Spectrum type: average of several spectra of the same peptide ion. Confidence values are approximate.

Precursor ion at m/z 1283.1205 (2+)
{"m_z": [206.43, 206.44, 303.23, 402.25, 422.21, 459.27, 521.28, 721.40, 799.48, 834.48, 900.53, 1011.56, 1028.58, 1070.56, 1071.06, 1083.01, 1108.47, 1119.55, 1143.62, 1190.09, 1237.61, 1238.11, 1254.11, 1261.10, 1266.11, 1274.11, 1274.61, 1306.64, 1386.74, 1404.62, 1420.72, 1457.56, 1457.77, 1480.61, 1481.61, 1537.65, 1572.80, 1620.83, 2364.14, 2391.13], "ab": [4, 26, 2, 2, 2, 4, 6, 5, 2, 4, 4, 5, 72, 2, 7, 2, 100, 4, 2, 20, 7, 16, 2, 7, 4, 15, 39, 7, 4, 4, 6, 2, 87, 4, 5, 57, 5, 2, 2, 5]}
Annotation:
ion	m/z
y3	402.25
y4	459.27
y7	799.48
y8	900.53
y9-NH3	1011.56
y9	1028.58
b11	1108.47
y10	1143.62
prec-H2O^2	1274.11
prec-NH3^2	1274.61
y13	1386.74
b15-H2O	1404.62
y14	1457.77
b16	1537.65
y15	1572.80
b24	2391.13
Candidate peptides:
1. GEVVNAAC(cam)AVDAGSVDQTVQLGQVR with a sodium ion in place of a proton (+21.982 Da); the site is not settled, probability 0.90
Source protein: Type-1 fimbrial protein, A chain (fimA, P04128)
Residues: 37-61
Species: Escherichia coli

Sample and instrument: The sample was sourced from Escherichia coli. Method used for fragmentation: HCD.